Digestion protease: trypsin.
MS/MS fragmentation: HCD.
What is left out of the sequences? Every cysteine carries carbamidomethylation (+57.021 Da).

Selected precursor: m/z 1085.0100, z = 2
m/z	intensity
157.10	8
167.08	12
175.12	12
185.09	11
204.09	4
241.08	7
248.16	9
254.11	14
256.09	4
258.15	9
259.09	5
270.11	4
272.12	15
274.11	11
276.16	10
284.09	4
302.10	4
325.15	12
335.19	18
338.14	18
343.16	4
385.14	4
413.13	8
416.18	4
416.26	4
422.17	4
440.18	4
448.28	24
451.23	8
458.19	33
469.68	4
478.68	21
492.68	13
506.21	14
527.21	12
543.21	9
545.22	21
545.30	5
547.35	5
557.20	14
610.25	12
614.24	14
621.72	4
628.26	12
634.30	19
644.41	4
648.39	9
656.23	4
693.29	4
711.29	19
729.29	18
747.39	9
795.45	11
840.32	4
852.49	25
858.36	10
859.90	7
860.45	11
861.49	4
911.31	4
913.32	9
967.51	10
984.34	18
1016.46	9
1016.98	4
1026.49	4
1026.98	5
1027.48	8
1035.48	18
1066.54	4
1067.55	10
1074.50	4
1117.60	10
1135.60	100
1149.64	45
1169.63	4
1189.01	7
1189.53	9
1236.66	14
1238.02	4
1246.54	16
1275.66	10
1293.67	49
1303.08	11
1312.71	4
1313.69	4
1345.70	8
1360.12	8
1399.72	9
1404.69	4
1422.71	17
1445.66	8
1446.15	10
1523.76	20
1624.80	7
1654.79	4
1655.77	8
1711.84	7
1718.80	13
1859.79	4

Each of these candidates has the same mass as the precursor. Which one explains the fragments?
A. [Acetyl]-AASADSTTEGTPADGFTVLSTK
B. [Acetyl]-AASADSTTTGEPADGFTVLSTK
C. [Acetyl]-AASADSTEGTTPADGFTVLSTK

A ([Acetyl]-AASADSTTEGTPADGFTVLSTK).

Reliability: almost certain
Fragment annotation: 157.10: a2, 167.08: b2-H2O, 185.09: b2, 248.16: y2, 254.11: b3-H2O, 256.09: internal SAD-H2O, 272.12: b3, 274.11: internal SAD, 325.15: b4-H2O, 335.19: y3, 343.16: b4, 440.18: b5-H2O, 448.28: y4, 458.19: b5, 527.21: b6-H2O, 545.22: b6, 547.35: y5, 628.26: b7-H2O, 648.39: y6, 795.45: y7, 852.49: y8, 858.36: b9-H2O, 967.51: y9, 1117.60: y11-H2O, 1135.60: y11, 1236.66: y12, 1275.66: y13-H2O, 1293.67: y13, 1404.69: y14-H2O, 1422.71: y14, 1523.76: y15, 1624.80: y16, 1711.84: y17